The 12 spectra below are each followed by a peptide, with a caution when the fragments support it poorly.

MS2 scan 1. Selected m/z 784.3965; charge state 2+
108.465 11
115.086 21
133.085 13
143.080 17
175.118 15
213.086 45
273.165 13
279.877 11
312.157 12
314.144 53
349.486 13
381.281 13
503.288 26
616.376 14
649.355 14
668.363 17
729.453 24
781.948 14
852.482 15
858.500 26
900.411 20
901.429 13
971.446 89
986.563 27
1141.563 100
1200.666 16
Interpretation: [Carbamyl]-VGNLGLATSFFNER (low)
Measured neutral mass: 1566.778 Da
Identified fragments: 115.09 a1, 143.08 b1, 175.12 y1, 314.14 b3, 668.36 b7, 900.41 y7, 971.45 y8, 1141.56 y10

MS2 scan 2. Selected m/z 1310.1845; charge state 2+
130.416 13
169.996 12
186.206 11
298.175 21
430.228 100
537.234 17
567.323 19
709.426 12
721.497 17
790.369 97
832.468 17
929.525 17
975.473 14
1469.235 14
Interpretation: ALRPEAPPPPPPAFSFQEFLPSLN (low)
Measured neutral mass: 2618.354 Da
Identified fragments: 298.18 int(LPS), 430.23 y4, 567.32 b5, 832.47 b8, 929.53 b9

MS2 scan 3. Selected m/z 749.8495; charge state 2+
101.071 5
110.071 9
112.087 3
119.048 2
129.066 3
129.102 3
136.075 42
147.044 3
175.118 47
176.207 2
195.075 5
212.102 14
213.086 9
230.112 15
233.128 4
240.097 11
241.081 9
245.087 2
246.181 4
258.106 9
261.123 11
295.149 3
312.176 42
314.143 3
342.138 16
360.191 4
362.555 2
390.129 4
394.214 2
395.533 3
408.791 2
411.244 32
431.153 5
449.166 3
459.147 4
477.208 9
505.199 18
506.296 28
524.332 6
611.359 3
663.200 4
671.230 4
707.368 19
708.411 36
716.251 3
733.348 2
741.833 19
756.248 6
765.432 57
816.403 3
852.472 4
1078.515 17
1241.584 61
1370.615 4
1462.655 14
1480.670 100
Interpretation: QEYD[Dehydrated]ESGPSIVHR (moderate); QEYDE[Dehydrated]SGPSIVHR (very low)
Measured neutral mass: 1497.684 Da
Identified fragments (first sequence): 101.07 a1, 110.07 H immonium, 112.09 R-NH3 immonium, 136.08 Y immonium, 175.12 y1, 230.11 a2, 240.10 b2-H2O, 241.08 b2-NH3, 258.11 b2, 295.15 y2-NH3, 312.18 y2, 390.13 int(EYD[Dehydrated]), 394.21 y3-NH3, 411.24 y3, 524.33 y4, 611.36 y5, 708.41 y6, 716.25 b6-H2O, 765.43 y7, 852.47 y8, 1078.52 y10, 1241.58 y11, 1370.62 y12

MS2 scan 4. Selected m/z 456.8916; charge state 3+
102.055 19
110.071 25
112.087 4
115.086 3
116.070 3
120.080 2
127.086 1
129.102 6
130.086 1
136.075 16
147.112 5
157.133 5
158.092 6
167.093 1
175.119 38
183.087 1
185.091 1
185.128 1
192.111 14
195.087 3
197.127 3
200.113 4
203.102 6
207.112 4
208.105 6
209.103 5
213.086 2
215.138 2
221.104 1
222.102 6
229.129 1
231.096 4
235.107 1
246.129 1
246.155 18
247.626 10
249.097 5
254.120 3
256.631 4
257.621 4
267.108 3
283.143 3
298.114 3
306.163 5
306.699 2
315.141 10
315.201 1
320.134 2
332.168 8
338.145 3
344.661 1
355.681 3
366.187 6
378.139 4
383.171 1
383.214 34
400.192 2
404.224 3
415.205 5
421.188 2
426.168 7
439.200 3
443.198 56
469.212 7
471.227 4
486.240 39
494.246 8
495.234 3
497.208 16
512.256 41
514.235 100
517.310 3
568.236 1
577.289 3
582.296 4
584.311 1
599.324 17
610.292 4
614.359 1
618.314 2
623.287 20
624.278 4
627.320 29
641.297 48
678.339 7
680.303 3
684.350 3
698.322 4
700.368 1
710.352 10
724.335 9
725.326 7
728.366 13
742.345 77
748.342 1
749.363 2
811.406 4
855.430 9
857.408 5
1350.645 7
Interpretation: [Carbamyl]-RDQALTEEHAR (high)
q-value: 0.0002 | Species: Homo sapiens | Measured neutral mass: 1367.653 Da
Identified fragments: 102.06 E immonium, 110.07 H immonium, 112.09 R-NH3 immonium, 157.13 int(AL-CO), 158.09 y1-NH3, 175.12 y1, 185.13 int(AL), 192.11 y3++, 197.13 int(LT-H2O), 200.11 b1, 203.10 int(TE-CO), 209.10 int(HA), 213.09 int(TE-H2O), 215.14 int(LT), 222.10 b3++, 229.13 y2-NH3, 231.10 int(TE), 246.16 y2, 247.63 y4-H2O++, 249.10 int(EH-H2O), 256.63 y4++, 257.62 b4++, 267.11 int(EH), 298.11 b2-NH3, 315.14 b2, 320.13 int(EHA-H2O), 338.15 int(EHA), 355.68 b6-H2O++, 366.19 y3-NH3, 383.21 y3, 415.21 a3, 426.17 b3-NH3, 443.20 b3, 486.24 a4, 494.25 y4-H2O, 495.23 y4-NH3, 497.21 b4-NH3, 512.26 y4, 514.24 b4, 599.32 a5, 610.29 b5-NH3, 623.29 y5-H2O, 627.32 b5, 641.30 y5, 700.37 a6, 710.35 b6-H2O, 724.34 y6-H2O, 725.33 y6-NH3, 728.37 b6, 742.35 y6, 855.43 y7, 857.41 b7

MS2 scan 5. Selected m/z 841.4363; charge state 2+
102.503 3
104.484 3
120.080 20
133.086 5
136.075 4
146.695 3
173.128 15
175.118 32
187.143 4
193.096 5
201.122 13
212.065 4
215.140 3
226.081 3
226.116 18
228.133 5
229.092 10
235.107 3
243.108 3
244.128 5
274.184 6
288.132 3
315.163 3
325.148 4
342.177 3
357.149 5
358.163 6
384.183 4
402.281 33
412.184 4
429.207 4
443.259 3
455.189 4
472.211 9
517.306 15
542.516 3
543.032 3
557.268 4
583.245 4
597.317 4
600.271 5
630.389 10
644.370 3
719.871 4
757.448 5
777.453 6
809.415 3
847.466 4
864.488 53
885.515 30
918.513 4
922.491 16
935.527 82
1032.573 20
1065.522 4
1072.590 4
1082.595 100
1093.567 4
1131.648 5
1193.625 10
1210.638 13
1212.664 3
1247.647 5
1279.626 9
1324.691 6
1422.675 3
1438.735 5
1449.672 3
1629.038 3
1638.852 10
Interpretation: [Carbamyl]-SLNNQFASFIDKVR (high)
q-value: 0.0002 | Species: Homo sapiens | Measured neutral mass: 1680.858 Da
Identified fragments: 120.08 F immonium, 175.12 y1, 226.12 b2-H2O, 228.13 int(LN), 229.09 int(NN), 235.11 int(SF), 243.11 int(NQ), 244.13 b2, 274.18 y2, 342.18 int(LNN), 357.15 int(NNQ), 402.28 y3, 455.19 b4-NH3, 472.21 b4, 517.31 y4, 583.25 b5-NH3, 597.32 y10-NH3++, 600.27 b5, 630.39 y5, 719.87 y12++, 777.45 y6, 847.47 y7-NH3, 864.49 y7, 935.53 y8, 1082.60 y9, 1193.63 y10-NH3, 1324.69 y11, 1438.74 y12

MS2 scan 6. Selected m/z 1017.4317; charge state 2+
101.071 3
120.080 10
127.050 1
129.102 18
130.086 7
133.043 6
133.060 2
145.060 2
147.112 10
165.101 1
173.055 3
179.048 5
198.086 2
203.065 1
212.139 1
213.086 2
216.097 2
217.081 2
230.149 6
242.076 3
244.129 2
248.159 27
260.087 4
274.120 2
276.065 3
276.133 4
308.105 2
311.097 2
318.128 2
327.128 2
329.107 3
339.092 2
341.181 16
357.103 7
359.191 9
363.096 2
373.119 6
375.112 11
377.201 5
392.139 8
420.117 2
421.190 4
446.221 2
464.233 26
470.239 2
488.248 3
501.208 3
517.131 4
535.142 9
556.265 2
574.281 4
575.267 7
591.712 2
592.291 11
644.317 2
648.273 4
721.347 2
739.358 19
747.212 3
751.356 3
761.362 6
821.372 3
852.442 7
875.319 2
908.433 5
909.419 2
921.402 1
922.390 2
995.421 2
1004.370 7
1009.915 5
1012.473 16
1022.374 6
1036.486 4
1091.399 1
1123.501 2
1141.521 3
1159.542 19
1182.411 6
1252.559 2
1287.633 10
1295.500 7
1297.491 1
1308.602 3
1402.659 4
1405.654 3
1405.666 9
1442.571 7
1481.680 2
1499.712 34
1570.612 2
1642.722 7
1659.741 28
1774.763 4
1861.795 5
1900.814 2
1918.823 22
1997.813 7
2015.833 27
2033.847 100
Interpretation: N[Deamidated]GSDC[Carbamidomethyl]PDKFC[Carbamidomethyl]LFQSETK (very high)
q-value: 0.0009 | Species: Homo sapiens | Measured neutral mass: 2032.849 Da
Identified fragments: 101.07 Q immonium, 120.08 F immonium, 129.10 y1-H2O, 130.09 y1-NH3, 133.04 C(cam) immonium, 145.06 a2, 147.11 y1, 173.06 b2, 198.09 int(QS-H2O), 203.07 int(SD), 213.09 int(PD), 216.10 int(QS), 217.08 int(SE), 230.15 y2-H2O, 242.08 b3-H2O, 244.13 int(DK), 248.16 y2, 260.09 b3, 274.12 int(C[Carbamidomethyl]L), 276.07 int(DC[Carbamidomethyl]), 276.13 int(FQ), 308.11 int(FC[Carbamidomethyl]), 318.13 int(SET), 341.18 int(PDK), 357.10 b4-H2O, 359.19 y3-H2O, 363.10 int(SDC[Carbamidomethyl]), 373.12 int(DC[Carbamidomethyl]P), 375.11 b4, 377.20 y3, 420.12 int(GSDC[Carbamidomethyl]), 421.19 int(FC[Carbamidomethyl]L), 446.22 y4-H2O, 464.23 y4, 488.25 int(PDKF), 501.21 int(C[Carbamidomethyl]PDK), 517.13 b5-H2O, 535.14 b5, 574.28 y5-H2O, 575.27 y5-NH3, 591.71 b10++, 592.29 y5, 644.32 y10++, 648.27 int(PDKFC[Carbamidomethyl]), 721.35 y6-H2O, 739.36 y6, 761.36 int(PDKFC[Carbamidomethyl]L), 821.37 y13-H2O++, 852.44 y7, 875.32 b8, 922.39 y15-H2O++, 1004.37 b9-H2O, 1012.47 y8, 1141.52 y9-H2O, 1159.54 y9, 1182.41 b10, 1287.63 y10, 1295.50 b11, 1402.66 y11, 1442.57 b12, 1499.71 y12, 1570.61 b13, 1642.72 y13-NH3, 1659.74 y13, 1774.76 y14, 1861.80 y15, 1900.81 y16-H2O, 1918.82 y16, 2033.85 precursor

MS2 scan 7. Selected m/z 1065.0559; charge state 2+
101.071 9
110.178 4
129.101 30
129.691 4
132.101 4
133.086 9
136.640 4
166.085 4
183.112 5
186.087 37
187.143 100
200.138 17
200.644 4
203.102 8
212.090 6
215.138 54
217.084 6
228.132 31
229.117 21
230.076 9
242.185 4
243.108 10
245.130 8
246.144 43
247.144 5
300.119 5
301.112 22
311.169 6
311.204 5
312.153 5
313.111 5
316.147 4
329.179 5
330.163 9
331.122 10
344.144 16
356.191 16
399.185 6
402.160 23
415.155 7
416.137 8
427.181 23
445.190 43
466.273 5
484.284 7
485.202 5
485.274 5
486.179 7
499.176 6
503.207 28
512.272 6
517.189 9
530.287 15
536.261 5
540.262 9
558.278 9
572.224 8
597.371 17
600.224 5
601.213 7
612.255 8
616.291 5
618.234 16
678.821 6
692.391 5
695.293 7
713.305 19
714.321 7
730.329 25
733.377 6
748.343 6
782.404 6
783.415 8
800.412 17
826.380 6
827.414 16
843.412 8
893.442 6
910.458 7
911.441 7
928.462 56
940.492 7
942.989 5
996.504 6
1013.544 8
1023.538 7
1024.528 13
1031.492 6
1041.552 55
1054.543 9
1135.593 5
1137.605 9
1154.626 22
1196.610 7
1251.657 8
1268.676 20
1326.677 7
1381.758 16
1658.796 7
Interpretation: TIDDLKNQILNLTTDNANI (very high)
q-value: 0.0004 | Species: Homo sapiens | Measured neutral mass: 2128.097 Da
Identified fragments: 101.07 Q immonium, 132.10 y1, 186.09 int(NA), 187.14 a2, 203.10 int(TT), 215.14 b2, 228.13 y2-H2O, 229.12 y2-NH3, 230.08 int(DN), 242.19 int(LK), 243.11 int(NQ), 246.14 y2, 301.11 int(DNA), 311.17 int(NLT-H2O), 312.15 b3-H2O, 313.11 int(TDN-H2O), 329.18 int(NLT), 330.16 b3, 331.12 int(TDN), 344.14 int(IDD), 356.19 int(NQI), 402.16 int(TDNA), 415.16 int(DNAN), 427.18 b4-H2O, 445.19 b4, 484.28 int(LKNQ), 512.27 b9-H2O++, 540.26 b5-H2O, 558.28 b5, 730.33 y7-H2O, 748.34 y7, 782.40 b7-H2O, 800.41 b7, 843.41 y8-H2O, 910.46 b8-H2O, 911.44 b8-NH3, 928.46 b8, 1023.54 b9-H2O, 1024.53 b9-NH3, 1041.55 b9, 1137.61 b10-NH3, 1154.63 b10, 1251.66 b11-NH3, 1268.68 b11, 1381.76 b12

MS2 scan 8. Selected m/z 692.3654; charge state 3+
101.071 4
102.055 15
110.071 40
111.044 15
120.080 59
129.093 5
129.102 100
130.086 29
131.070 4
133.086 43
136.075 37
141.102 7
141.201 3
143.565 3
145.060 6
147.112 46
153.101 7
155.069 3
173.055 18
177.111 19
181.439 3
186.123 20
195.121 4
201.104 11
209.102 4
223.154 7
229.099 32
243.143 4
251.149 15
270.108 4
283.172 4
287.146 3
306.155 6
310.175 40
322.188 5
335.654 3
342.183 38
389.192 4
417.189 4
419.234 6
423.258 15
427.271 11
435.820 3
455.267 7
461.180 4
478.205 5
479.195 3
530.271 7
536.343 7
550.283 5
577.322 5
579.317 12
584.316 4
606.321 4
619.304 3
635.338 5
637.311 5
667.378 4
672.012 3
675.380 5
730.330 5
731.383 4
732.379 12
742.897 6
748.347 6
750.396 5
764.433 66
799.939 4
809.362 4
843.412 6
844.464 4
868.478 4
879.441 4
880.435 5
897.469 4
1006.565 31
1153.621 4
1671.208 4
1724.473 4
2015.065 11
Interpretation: [Carbamyl]-EPAHLMSLFGGKPMIIYK (high)
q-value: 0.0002 | Species: Homo sapiens | Measured neutral mass: 2074.074 Da
Identified fragments: 102.06 E immonium, 110.07 H immonium, 120.08 F immonium, 129.10 y1-H2O, 130.09 y1-NH3, 136.08 Y immonium, 145.06 a1, 147.11 y1, 173.06 b1, 186.12 int(GK), 201.10 int(PM-CO), 209.10 int(AH), 223.15 int(HL-CO), 229.10 int(PM), 243.14 int(GGK), 251.15 int(HL), 270.11 b2, 287.15 b5-H2O++, 306.16 int(PAH), 310.18 y2, 322.19 int(AHL), 342.18 int(PMI), 423.26 y3, 455.27 int(PMII), 478.21 b4, 536.34 y4, 577.32 y10++, 637.31 int(PAHLMS), 667.38 y5, 742.90 y13++, 764.43 y6, 809.36 b7, 1006.57 y9, 1153.62 y10

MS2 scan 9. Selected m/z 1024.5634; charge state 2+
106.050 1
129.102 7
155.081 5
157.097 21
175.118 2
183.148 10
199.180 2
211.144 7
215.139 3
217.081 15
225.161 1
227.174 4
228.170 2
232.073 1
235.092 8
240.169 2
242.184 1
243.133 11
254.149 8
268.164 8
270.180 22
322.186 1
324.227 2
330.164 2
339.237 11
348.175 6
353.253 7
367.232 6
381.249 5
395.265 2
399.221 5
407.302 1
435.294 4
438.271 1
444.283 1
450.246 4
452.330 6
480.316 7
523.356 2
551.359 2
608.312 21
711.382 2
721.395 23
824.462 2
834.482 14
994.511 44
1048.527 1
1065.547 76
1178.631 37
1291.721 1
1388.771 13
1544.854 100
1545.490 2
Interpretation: VGPLLAC[Carbamidomethyl]LFENQFRRAR at M+1 (high)
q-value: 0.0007 | Species: Homo sapiens | Measured neutral mass: 2047.112 Da (M+1 peak)
Identified fragments: 129.10 a2, 157.10 b2, 175.12 y1, 254.15 b3, 339.24 a4, 367.23 b4, 480.32 b5, 711.38 b7, 824.46 b8

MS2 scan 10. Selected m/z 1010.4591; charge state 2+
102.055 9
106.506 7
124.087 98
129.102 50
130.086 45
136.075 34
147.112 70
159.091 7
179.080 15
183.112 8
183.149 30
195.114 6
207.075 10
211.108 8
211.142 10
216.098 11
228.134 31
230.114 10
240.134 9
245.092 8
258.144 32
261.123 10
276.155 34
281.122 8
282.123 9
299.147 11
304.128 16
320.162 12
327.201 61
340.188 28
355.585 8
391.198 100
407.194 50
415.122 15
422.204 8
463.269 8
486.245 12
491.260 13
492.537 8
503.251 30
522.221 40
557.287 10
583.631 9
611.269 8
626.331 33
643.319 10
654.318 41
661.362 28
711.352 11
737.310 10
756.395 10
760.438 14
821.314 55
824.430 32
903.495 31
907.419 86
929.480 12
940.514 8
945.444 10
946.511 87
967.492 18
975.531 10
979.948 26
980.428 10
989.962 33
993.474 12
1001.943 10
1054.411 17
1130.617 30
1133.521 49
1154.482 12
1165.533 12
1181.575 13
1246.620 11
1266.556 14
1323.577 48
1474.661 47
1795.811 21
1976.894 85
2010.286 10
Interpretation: [Carbamyl]-YPIEHGIITNW[Oxidation]DDMEK (low)
Measured neutral mass: 2018.904 Da
Identified fragments: 102.06 E immonium, 129.10 y1-H2O, 130.09 y1-NH3, 136.08 Y immonium, 147.11 y1, 159.09 W immonium, 179.08 a1, 207.08 b1, 258.14 y2-H2O, 276.16 y2, 304.13 b2, 340.19 int(PIE), 407.19 y3, 522.22 y4, 821.31 y6-H2O, 907.42 y15++, 1001.94 precursor-NH3++, 1054.41 y8, 1181.58 b10, 1474.66 y12, 1795.81 y15-H2O

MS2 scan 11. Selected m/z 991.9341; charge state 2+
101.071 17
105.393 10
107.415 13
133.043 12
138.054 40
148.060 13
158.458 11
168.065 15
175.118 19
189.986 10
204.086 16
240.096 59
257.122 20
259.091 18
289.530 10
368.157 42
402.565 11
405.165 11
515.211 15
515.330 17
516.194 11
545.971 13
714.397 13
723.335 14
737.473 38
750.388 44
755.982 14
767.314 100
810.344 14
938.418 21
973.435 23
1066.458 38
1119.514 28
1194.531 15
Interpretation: AAC[Carbamidomethyl]EQLHQQQQQQQEE (high)
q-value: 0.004 | Species: Homo sapiens | Measured neutral mass: 1981.854 Da
Identified fragments: 101.07 Q immonium, 133.04 C(cam) immonium, 148.06 y1, 259.09 y2-H2O, 405.17 y3, 515.21 y4-H2O, 516.19 y4-NH3, 810.34 b7, 938.42 b8, 1066.46 b9, 1194.53 b10

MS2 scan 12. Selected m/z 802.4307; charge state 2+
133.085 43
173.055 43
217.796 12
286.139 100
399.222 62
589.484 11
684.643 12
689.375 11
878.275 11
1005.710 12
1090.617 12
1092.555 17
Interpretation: [Carbamyl]-ELLLSAIDSVNATSK (low)
Measured neutral mass: 1602.847 Da
Identified fragments: 173.06 b1, 286.14 b2, 399.22 b3, 1092.56 y11

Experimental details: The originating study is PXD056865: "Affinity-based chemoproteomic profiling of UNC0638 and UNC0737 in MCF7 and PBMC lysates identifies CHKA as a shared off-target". Origin (species): Homo sapiens. The proteins underwent trypsin digestion. The spectra were recorded on Q Exactive. Multiply charged fragments may be listed at their singly charged m/z, since the data were charge-deconvoluted.